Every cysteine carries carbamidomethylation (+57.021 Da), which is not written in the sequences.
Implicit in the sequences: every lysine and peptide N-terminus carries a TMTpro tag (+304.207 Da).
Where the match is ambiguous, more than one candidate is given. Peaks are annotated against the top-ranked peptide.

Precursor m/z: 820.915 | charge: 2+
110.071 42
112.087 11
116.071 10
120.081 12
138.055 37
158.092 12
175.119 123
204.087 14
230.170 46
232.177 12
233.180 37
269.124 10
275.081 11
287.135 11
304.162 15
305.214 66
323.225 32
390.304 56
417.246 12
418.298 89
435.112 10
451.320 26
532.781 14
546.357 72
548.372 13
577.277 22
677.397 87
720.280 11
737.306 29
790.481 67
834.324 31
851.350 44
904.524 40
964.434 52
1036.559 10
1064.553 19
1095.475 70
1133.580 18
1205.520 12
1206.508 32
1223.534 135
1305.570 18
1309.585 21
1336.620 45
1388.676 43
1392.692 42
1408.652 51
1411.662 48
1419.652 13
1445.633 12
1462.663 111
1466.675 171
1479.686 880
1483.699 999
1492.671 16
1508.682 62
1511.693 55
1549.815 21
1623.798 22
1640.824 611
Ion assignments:
1640.824: parent
1223.534: y9
175.119: y1
418.298: b1
677.397: b3
546.357: b2
1095.475: y8
790.481: b4
305.214: cleaved tag
390.304: a1
964.434: y7
851.350: y6
904.524: b5
1206.508: y9-NH3
834.324: y6-NH3
737.306: y5
577.277: y4
1064.553: b6
304.162: y2
1205.520: y9-H2O
158.092: y1-NH3
417.246: y3
112.087: Imm-R-NH3
287.135: y2-NH3
720.280: y5-NH3
435.112: internal-NCC
1036.559: a6
Best hit: LQMLNCCIER (99%)
Molecular formula: C61[13C]7H118N18[15N]2O20S3
Theoretical neutral mass: 1639.8169 Da
Bonds covered: 9 of 9
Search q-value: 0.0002
Measured neutral mass: 1639.815 Da

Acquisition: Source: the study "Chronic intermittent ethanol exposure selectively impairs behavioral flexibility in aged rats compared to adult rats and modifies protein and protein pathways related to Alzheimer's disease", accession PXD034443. Sample from Rattus norvegicus. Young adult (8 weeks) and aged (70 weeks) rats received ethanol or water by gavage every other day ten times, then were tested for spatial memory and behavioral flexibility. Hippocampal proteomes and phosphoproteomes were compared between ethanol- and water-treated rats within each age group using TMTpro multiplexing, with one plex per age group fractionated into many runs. Sample details: material: hippocampus; time: aged (70 weeks old at start); tmt mix: ethanol gavage and water gavage rats; fraction: 9. Digestion protease: trypsin. Measured on Q Exactive HF.